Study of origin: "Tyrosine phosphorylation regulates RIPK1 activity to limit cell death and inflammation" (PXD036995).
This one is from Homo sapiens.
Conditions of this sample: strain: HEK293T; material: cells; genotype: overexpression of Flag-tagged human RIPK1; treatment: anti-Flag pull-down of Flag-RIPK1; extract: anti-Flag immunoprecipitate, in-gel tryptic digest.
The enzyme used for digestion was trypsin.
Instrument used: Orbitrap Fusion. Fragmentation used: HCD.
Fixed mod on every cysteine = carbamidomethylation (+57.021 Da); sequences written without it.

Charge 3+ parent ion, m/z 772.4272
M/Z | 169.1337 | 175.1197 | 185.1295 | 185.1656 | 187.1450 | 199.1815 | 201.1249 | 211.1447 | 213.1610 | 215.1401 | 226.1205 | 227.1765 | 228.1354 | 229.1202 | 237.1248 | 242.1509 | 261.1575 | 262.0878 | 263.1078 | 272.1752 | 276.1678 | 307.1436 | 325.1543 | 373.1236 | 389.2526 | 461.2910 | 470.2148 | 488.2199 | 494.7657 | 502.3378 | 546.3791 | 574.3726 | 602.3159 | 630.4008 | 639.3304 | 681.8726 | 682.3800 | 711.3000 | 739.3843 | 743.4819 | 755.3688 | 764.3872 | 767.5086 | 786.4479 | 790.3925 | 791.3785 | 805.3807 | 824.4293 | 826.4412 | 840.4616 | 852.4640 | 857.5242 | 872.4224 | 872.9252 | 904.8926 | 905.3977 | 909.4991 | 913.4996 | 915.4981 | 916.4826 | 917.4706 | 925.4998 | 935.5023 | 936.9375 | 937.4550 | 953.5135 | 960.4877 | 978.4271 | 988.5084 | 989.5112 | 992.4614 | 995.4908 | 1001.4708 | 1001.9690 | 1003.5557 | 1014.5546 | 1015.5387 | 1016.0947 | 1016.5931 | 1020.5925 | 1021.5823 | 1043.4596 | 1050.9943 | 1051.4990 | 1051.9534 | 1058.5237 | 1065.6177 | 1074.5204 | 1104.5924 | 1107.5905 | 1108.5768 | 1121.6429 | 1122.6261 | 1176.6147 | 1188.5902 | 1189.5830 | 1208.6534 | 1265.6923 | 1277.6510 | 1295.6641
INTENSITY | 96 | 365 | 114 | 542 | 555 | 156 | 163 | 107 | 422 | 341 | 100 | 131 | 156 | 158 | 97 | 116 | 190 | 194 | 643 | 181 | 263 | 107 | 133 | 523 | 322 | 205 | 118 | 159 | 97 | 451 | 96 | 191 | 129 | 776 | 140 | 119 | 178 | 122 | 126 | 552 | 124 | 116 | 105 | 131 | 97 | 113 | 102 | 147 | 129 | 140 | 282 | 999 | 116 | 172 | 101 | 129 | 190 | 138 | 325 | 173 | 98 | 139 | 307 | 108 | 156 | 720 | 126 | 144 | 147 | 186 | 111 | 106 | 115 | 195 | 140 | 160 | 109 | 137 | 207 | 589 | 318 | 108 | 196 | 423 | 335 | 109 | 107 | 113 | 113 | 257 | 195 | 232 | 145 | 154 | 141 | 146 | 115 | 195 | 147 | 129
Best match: LPLHLYDTPGSTYNLQILTR (99%)
Modifications: none; Elemental formula: C106H167N27O31; Calculated monoisotopic mass: 2314.2321 Da; Error: +11.9 ppm; Bond coverage: 16 of 19; Protein: E3 ubiquitin-protein ligase HECTD1 (HECTD1, Q9ULT8); Position in protein: 978-997; Species: Homo sapiens; Residues the ladder does not order: L1-P2, L3-H4, Y6-D7
Labelled peaks: 175.1197 -> y1, 211.1447 -> b2, 276.1678 -> y2, 389.2526 -> y3, 461.2910 -> b4, 502.3378 -> y4, 546.3791 -> a5, 574.3726 -> b5, 630.4008 -> y5, 639.3304 -> b12-H2O++, 681.8726 -> y12++, 682.3800 -> y12++ M+1, 739.3843 -> int. PLHLYD, 743.4819 -> y6, 852.4640 -> b7, 857.5242 -> y7, 935.5023 -> b8-H2O, 953.5135 -> b8, 1003.5557 -> y8-NH3, 1020.5925 -> y8, 1107.5905 -> b10, 1121.6429 -> y9, 1176.6147 -> b11-H2O, 1265.6923 -> y11, 1277.6510 -> b12-H2O, 1295.6641 -> b12